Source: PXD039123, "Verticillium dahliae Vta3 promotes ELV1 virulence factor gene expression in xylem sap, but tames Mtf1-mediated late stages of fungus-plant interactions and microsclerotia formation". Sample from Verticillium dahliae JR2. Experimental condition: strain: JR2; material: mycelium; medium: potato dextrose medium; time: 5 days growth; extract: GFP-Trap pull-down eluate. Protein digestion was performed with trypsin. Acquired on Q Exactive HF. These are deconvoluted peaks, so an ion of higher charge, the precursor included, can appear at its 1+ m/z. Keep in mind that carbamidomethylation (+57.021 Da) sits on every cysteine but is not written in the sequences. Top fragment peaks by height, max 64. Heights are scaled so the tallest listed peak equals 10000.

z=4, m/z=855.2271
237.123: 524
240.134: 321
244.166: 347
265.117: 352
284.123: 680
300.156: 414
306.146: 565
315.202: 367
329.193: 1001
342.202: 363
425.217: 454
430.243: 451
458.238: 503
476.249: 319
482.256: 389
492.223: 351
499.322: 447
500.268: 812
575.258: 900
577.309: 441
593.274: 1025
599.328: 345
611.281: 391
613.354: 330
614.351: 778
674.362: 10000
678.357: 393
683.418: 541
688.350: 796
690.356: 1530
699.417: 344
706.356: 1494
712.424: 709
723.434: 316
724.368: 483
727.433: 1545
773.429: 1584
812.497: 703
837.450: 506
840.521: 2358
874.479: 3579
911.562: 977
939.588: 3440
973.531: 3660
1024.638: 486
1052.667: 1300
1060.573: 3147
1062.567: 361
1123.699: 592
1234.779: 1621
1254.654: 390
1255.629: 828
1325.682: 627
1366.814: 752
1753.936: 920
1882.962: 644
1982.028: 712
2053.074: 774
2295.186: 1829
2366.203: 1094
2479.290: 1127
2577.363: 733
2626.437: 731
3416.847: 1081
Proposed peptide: KVSLADLIVLAGNAAVEKAASAAGHSVTVPFTPGR (99%)
Molecular formula: C152H253N43O46
Monoisotopic mass: 3416.8780 Da
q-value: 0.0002
Protein match: Catalase-peroxidase (katG, A0A2J8CR15)
Location: 547-581
Taxon: Verticillium dahliae
Residues the ladder does not order: K1-S3, L4-A5, G12-N13, K18-A22, P33-R35
Assigned peaks: 300.16 [LAD internal]; 315.20 [b3]; 329.19 [y3]; 342.20 [DLI internal]; 425.22 [HSVT internal]; 430.24 [y4]; 499.32 [b5]; 577.31 [y5]; 599.33 [y11++]; 614.35 [b6]; 674.36 [y6]; 683.42 [b14++]; 690.36 [y14-NH3++]; 727.43 [b7]; 773.43 [y7]; 840.52 [b8]; 874.48 [y8]; 939.59 [b9]; 973.53 [y9]; 1052.67 [b10]; 1060.57 [y10]; 1062.57 [y22++]; 1123.70 [b11]; 1254.65 [y12]; 1325.68 [y13]; 1753.94 [y18]; 1882.96 [y19]; 1982.03 [y20]; 2053.07 [y21]; 2295.19 [y24]; 2366.20 [y25]; 2479.29 [y26]